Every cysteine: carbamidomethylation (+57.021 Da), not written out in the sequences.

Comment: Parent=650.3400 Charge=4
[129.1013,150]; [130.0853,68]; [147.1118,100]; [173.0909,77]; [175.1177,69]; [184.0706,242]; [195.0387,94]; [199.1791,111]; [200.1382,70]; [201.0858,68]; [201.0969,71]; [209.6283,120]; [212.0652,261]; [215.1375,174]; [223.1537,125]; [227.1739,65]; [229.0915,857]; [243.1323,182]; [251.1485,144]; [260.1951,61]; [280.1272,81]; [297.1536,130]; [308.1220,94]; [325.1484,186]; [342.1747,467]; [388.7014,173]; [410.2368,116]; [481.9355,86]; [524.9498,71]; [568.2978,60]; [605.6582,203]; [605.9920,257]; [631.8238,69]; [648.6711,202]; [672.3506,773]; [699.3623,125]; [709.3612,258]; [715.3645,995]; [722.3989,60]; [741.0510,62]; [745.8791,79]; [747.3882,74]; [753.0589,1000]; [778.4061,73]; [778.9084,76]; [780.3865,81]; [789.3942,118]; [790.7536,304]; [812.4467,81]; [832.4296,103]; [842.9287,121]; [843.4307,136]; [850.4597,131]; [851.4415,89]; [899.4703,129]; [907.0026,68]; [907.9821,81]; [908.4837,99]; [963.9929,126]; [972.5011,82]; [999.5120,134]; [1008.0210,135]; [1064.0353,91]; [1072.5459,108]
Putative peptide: NNLLQ[+0.9840]AELEELRAVVEQTERSR
Assignment confidence: strong
Other candidates: NNLLQAELEELRAVVEQTERSR as its M+1 isotope [very weak]
Chemical formula: C108H184N34O40; Calculated monoisotopic mass: 2597.3409 Da; Precursor error: -3.8 ppm; Intensity explained: 75%; Cleavages seen: 12 of 21; Measured neutral mass: 2597.331 Da; Order not shown by the fragments: L11-E16, Q17-E19, R20-S21
Labelled peaks (top candidate):
173.0909 → int Q[+0.9840]A-28
175.1177 → y1
199.1791 → int LL-28
201.0858 → int Q[+0.9840]A
201.0969 → a2
209.6283 → y3^2
212.0652 → b2-17
215.1375 → int LQ[+0.9840]-28
227.1739 → int LL
229.0915 → b2
243.1323 → int LQ[+0.9840]
325.1484 → b3-17
342.1747 → b3
388.7014 → y6^2
481.9355 → y12^3
524.9498 → y13^3
605.6582 → y15^3
605.9920 → y15^3 iso1
648.6711 → y16^3
672.3506 → y17^3
715.3645 → y18^3
722.3989 → y12^2
753.0589 → y19^3
778.4061 → y13-17^2
778.9084 → y13-17^2 iso1
790.7536 → y20^3
842.9287 → y14-17^2
843.4307 → y14-17^2 iso1
851.4415 → y14^2
899.4703 → y15-17^2
907.9821 → y15^2
908.4837 → y15^2 iso1
963.9929 → y16-17^2
972.5011 → y16^2
999.5120 → y17-17^2
1008.0210 → y17^2
1064.0353 → y18-17^2
1072.5459 → y18^2

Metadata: The biological material was derived from Homo sapiens. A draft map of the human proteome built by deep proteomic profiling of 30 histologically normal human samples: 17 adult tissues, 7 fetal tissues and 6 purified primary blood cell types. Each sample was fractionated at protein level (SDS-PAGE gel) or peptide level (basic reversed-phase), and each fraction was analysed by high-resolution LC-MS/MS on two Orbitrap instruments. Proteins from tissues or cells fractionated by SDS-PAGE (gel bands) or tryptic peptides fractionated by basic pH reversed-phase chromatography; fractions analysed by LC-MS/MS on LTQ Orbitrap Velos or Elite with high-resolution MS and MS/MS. Sample details: clinical group: histologically normal; time: fetal; material: heart; extract: basic reversed-phase peptide fractionation; method: basic reversed-phase fractionation, LTQ Orbitrap Elite; fraction: 08. Digestion was done with trypsin. Frag. method: HCD.